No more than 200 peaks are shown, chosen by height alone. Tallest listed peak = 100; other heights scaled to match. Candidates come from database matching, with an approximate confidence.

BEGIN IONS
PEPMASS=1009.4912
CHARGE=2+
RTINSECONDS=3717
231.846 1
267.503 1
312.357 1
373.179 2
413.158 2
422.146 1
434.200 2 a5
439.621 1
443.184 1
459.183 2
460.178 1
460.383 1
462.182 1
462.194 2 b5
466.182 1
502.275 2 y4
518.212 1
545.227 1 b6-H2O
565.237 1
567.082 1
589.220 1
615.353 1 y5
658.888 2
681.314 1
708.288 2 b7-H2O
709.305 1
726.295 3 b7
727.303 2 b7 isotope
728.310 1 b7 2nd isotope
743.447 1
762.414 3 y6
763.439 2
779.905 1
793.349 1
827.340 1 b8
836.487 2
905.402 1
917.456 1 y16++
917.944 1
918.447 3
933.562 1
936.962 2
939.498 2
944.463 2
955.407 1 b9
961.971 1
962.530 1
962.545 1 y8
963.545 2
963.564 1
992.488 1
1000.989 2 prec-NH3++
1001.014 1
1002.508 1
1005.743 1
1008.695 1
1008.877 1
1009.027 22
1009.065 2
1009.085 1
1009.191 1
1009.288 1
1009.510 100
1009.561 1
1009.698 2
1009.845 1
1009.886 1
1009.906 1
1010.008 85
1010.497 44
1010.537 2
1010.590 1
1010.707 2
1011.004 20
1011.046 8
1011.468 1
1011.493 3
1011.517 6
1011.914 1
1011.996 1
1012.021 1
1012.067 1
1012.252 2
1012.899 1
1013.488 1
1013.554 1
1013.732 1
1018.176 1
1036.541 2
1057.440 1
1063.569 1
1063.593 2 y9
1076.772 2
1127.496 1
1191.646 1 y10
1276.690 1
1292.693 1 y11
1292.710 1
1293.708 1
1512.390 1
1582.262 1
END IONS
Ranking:
1. PSGGYTYTQTSIFLFHAK: 0.90
Modified residues: none; Precursor mass error: -13.2 ppm; Intensity explained: 7%; Bonds covered: 9 of 17; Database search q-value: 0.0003; Precursor neutral mass: 2016.968 Da; Specificity: one end was not made by the enzyme; Order taken from the database: P1-S2, G3-Y5, T6-Y7, S11-I12, F15-K18

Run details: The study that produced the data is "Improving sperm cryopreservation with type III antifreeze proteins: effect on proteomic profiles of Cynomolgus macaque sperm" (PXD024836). Experimental condition: organism: Macaca fascicularis; material: sperm. The protease used was trypsin. MS instrument: timsTOF Pro.